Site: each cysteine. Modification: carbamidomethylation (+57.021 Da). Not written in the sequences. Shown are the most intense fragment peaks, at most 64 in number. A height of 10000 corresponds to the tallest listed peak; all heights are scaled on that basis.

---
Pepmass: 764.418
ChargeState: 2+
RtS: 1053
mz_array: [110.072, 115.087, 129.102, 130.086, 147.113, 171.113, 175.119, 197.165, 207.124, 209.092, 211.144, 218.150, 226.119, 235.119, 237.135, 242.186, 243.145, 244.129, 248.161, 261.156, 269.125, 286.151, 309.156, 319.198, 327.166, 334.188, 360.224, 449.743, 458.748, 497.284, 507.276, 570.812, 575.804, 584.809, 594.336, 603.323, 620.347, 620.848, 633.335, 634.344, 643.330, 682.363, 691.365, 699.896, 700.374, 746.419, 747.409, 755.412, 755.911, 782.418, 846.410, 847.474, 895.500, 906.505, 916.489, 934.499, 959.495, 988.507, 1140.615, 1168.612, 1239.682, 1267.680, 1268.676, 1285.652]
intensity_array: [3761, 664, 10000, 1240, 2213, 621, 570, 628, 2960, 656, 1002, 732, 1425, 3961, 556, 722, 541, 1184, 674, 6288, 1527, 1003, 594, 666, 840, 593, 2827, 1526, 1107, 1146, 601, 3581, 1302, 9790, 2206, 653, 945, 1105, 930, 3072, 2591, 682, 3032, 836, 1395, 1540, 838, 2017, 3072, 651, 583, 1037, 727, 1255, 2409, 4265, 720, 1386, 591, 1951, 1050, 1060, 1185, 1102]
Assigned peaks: 147.11 is y1, 261.16 is y2, 360.22 is y3, 497.28 is y4, 594.34 is y5, 782.42 is y7, 895.50 is y8, 699.90 is y12++, 286.15 is b2, 633.34 is b5, 746.42 is b6, 847.47 is b7, 934.50 is b8, 1168.61 is b10, 584.81 is b10++, 1267.68 is b11, 634.34 is b11++, 691.37 is b12++, 129.10 is y1-H2O, 130.09 is y1-NH3, 243.15 is y2-H2O, 244.13 is y2-NH3, 269.13 is b2-NH3, 916.49 is b8-H2O, 458.75 is b8-H2O++, 507.28 is b9-H2O++, 575.80 is b10-H2O++, 682.36 is b12-H2O++, 906.51 is a8, 1140.62 is a10, 1239.68 is a11, 755.41 is precursor-H2O++, 755.91 is precursor-NH3++, 207.12 is internal-PH-CO, 235.12 is internal-PH, 237.14 is internal-HV, 334.19 is internal-PHV, 110.07 is immonium H, 1268.68 is b11 13C
Match: ERFTVLTSPHVNK (99%)
Modifications: none
Theoretical neutral mass: 1526.8205 Da
Bonds covered: 10 of 12
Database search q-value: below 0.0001
Organism: Aliivibrio salmonicida
Measured neutral mass: 1526.821 Da
Order not shown by the fragments: F3-V5

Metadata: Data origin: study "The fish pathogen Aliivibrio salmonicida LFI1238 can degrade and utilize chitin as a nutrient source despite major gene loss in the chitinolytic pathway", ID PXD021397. This one is from Aliivibrio salmonicida LFI1238. Recorded for this sample: strain: LFI1238; medium: minimal medium with 1% beta-chitin as sole carbon source; time: mid-exponential phase. Protease for the digest: trypsin. Acquisition details: instrument Q Exactive, fragmentation HCD.